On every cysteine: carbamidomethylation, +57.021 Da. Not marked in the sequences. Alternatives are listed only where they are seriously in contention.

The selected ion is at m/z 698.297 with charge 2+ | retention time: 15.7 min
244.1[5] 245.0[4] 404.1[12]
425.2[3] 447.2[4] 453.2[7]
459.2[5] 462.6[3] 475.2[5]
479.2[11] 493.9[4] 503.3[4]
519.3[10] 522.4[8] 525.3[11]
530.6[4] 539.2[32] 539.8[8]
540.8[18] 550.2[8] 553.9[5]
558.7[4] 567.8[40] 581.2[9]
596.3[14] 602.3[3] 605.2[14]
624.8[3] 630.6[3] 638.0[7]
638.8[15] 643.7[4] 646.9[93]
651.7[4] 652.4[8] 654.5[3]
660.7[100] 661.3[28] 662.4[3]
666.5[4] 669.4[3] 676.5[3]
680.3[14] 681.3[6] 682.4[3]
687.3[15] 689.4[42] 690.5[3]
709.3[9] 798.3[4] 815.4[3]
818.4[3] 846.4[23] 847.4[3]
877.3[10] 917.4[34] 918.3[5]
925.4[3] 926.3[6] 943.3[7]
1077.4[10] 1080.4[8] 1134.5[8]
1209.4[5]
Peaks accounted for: y2-H2O at 244.1 | a4 at 425.2 | b4 at 453.2 | y4 at 479.2 | b9^2 at 539.2 | y9^2 at 540.8 | y5 at 550.2 | b10^2 at 567.8 | b5 at 581.2 | y10-H2O^2 at 596.3 | y10^2 at 605.2 | b11^2 at 660.7 | y6 at 687.3 | parent-H2O^2 at 689.4 | b6 at 709.3 | y7-NH3 at 798.3 | y7 at 815.4 | a7 at 818.4 | b7 at 846.4 | b7 M+1 at 847.4 | b8 at 917.4 | b8 M+1 at 918.3 | y8-H2O at 925.4 | y8-NH3 at 926.3 | y8 at 943.3 | b9 at 1077.4 | y9 at 1080.4 | b10 at 1134.5 | y10 at 1209.4
Matches:
1) SVEHQQHACGWG	99%
PTMs: only the fixed ones
Share of listed intensity explained: 59%
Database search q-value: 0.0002
Precursor neutral mass: 1394.579 Da
Cleavage: one end was not made by the enzyme
Order not fixed by the main ion series: S1-V2

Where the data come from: Experimental condition: run type: standard; material: synthetic tryptic peptide pool. MS instrument: Orbitrap Fusion ETD | fragmentation: CID. Fragment m/z values are accurate only to about 0.5. These are synthetic peptides, not a digest.